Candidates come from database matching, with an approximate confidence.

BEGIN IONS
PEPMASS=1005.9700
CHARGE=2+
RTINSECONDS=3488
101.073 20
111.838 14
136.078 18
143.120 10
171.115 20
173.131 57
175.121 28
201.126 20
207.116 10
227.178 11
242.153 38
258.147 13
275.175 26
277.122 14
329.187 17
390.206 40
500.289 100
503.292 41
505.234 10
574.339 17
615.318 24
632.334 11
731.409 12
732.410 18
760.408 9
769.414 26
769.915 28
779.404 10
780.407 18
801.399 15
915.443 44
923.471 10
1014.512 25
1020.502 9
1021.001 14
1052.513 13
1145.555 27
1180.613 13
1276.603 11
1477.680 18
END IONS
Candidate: GLAYESNMMVNWDPIDR
Certainty: 99%
Also possible: n/a
Mods: none; Chemical formula: C87H131N23O28S2; Mass error: +13.9 ppm; Intensity explained: 43%; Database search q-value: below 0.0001; Observed mass: 2009.925 Da
Fragment annotation: 500.289 = y4+; 915.443 = y7+; 242.153 = b3+; 175.121 = y1+; 1145.555 = y9+; 1014.512 = y8+; 615.318 = y5+; 171.115 = b2+; 136.078 = immonium Y; 1477.680 = y12+; 801.399 = y6+; 1276.603 = y10+; 143.120 = a2+

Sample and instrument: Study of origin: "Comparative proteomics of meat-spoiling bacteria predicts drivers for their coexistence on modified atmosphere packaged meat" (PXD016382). Five meat-spoiling bacteria (Brochothrix thermosphacta and four lactic acid bacteria of the genera Carnobacterium and Leuconostoc) were grown in a meat simulation medium under constant aeration with air, 100% N2, 30% CO2/70% O2 or 30% CO2/70% N2. The study asks how oxygen and carbon dioxide reshape each species' proteome, using label-free quantitative proteomics of exponential-phase cells from triplicate cultures. Recorded for this sample: material: bacterial cells; medium: meat simulation medium; time: exponential growth phase. Digestion of the proteins employed trypsin. Spectra were acquired by HCD fragmentation; the instrument was Q Exactive HF-X.